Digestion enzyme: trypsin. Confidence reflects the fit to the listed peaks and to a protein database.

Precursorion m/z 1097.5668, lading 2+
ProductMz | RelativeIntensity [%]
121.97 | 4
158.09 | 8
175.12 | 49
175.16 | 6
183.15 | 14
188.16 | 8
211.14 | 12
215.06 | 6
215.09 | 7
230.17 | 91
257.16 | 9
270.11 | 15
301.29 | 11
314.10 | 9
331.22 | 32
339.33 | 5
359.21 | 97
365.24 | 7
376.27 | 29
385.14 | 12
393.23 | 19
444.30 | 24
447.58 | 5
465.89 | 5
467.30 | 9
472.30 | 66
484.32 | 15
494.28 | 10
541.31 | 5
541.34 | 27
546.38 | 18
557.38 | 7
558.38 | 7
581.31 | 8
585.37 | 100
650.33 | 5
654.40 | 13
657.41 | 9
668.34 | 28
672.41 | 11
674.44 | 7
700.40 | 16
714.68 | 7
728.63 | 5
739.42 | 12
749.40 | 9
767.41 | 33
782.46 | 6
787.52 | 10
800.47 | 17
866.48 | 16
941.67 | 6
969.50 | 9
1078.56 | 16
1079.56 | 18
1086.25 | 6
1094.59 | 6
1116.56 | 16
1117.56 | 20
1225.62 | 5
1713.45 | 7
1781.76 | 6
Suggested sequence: [+229.1629]-ELLSQYDFPGDDTPIVR
Conf.: 0.99
Chemical formula: C96[13C]4H153N22[15N]O32
Bond coverage: 10 of 16
Residues whose order the peaks leave open: Y6-D7, P9-D11, D12-T13, P14-V16
Explained peaks:
y1-NH3 158.09
y1 175.12
PI-CO internal 183.15
PI internal 211.14
cleaved tag 230.17
y2-NH3 257.16
PGD internal 270.11
a1 331.22
b1 359.21
PGDD internal 385.14
a2 444.30
y4-NH3 467.30
b2 472.30
y4 484.32
a3 557.38
b3 585.37
b4-H2O 654.40
b4 672.41
y6 700.40
b5-H2O 782.46
b5 800.47
y9 969.50
b7 1078.56
b7 M+1 1079.56
y10 1116.56
y10 M+1 1117.56
b8 1225.62